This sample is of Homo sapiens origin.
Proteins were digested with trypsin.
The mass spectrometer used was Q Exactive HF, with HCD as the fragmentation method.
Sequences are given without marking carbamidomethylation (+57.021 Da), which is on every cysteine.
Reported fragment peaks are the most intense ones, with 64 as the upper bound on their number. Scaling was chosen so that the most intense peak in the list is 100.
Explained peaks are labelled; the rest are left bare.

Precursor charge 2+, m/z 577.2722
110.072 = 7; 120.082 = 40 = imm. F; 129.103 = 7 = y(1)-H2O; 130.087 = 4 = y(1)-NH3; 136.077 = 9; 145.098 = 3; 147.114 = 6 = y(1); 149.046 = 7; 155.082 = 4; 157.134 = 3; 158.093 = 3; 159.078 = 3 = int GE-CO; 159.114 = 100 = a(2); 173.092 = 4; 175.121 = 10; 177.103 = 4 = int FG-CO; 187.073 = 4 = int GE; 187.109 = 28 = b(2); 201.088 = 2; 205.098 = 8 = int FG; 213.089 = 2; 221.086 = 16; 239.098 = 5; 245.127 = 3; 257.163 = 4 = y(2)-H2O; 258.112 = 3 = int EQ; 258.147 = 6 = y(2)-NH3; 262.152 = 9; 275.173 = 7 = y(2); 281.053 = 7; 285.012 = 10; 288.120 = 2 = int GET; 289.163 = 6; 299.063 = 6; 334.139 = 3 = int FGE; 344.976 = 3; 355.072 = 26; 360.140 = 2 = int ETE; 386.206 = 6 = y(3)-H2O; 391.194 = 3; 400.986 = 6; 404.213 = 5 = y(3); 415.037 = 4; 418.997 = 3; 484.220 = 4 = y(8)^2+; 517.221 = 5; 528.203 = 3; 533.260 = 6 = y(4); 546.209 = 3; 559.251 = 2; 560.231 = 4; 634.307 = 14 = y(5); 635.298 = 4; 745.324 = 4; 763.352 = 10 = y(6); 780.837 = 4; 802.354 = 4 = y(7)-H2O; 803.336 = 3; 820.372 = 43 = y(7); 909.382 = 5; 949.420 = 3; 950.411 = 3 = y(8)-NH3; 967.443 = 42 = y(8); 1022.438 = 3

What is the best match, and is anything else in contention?
SVFGETEEQK - 0.99